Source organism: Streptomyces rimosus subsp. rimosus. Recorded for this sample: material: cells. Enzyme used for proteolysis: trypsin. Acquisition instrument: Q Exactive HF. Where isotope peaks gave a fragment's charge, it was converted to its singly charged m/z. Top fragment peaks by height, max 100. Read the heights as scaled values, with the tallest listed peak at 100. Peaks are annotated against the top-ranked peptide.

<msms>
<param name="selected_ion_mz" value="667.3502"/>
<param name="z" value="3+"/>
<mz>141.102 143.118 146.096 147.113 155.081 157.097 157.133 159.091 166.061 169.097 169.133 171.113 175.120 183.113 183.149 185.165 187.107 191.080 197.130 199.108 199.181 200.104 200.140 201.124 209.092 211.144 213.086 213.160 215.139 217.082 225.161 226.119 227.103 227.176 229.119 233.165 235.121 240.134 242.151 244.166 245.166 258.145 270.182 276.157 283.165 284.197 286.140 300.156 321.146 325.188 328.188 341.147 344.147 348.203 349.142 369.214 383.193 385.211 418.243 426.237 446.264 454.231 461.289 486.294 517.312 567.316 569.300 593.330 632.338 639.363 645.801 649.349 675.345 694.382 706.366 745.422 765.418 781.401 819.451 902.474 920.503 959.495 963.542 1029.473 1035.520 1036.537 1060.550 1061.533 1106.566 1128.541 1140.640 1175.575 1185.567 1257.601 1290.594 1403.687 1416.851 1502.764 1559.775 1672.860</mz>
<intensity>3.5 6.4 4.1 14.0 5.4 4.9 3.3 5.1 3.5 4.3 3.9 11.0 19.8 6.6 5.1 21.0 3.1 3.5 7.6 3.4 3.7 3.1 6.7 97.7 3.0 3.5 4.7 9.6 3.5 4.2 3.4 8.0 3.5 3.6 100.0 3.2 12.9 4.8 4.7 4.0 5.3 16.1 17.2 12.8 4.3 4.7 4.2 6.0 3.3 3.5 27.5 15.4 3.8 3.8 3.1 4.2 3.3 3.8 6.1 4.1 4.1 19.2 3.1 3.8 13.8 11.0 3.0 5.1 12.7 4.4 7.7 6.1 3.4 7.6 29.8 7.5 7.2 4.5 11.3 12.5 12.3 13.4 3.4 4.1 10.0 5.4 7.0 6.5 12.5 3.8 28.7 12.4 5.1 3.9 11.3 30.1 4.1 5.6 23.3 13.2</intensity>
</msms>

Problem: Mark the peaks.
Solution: [(147.11, "y1"), (276.16, "y2"), (446.26, "y4"), (593.33, "y5"), (694.38, "y6"), (765.42, "y7"), (902.47, "y8"), (959.50, "y9"), (1060.55, "y10"), (1175.58, "y11"), (1290.59, "y12"), (645.80, "y12++"), (1403.69, "y13"), (1502.76, "y14"), (1559.78, "y15"), (1672.86, "y16"), (229.12, "b2"), (328.19, "b3"), (258.15, "y2-H2O"), (201.12, "a2"), (143.12, "LG-CO internal"), (157.10, "GV internal"), (171.11, "LG internal"), (185.17, "LV-CO internal"), (213.16, "LV internal"), (217.08, "DT internal"), (270.18, "VLG internal"), (300.16, "AVE internal"), (344.15, "LDD internal"), (385.21, "GVLD internal")]

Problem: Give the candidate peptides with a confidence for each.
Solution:
1. DLVLGVLDDTGHATFAVEK (99%)

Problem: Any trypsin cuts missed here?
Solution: It has none.